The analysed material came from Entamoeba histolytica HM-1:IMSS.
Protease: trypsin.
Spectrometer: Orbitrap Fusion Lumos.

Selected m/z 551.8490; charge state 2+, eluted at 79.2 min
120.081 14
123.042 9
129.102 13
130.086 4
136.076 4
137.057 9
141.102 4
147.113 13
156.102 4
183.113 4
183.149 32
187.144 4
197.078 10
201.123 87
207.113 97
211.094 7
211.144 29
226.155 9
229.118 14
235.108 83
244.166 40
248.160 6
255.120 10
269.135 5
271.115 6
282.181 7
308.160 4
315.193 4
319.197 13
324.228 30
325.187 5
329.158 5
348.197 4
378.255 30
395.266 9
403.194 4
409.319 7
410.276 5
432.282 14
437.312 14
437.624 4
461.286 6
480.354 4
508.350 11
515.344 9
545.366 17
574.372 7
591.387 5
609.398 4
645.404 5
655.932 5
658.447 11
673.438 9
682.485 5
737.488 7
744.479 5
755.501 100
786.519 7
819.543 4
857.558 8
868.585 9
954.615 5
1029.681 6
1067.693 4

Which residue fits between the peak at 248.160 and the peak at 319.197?
Observed difference: 71.037. Matching residue: alanine (A). Residue mass: 71.037.

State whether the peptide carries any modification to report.
No, none.

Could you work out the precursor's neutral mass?
Using (m/z − 1.00728) × 2, the mass is 1101.683 Da.

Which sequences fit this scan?
SFIPLLIATK - 99%

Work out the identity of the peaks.
147.113	y1
248.160	y2
319.197	y3
432.282	y4
545.366	y5
658.447	y6
755.501	y7
378.255	y7²⁺
868.585	y8
235.108	b2
129.102	y1-H2O
130.086	y1-NH3
737.488	y7-H2O
207.113	a2
183.149	int. IP-CO
211.144	int. IP
324.228	int. IPL
437.312	int. IPLL
508.350	int. PLLIA
609.398	int. PLLIAT
120.081	Imm-F

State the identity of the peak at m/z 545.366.
That peak, m/z 545.366, is y5: the last 5 residues (LIATK), charge 1+.

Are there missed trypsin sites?
None present.

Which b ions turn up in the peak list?
b2.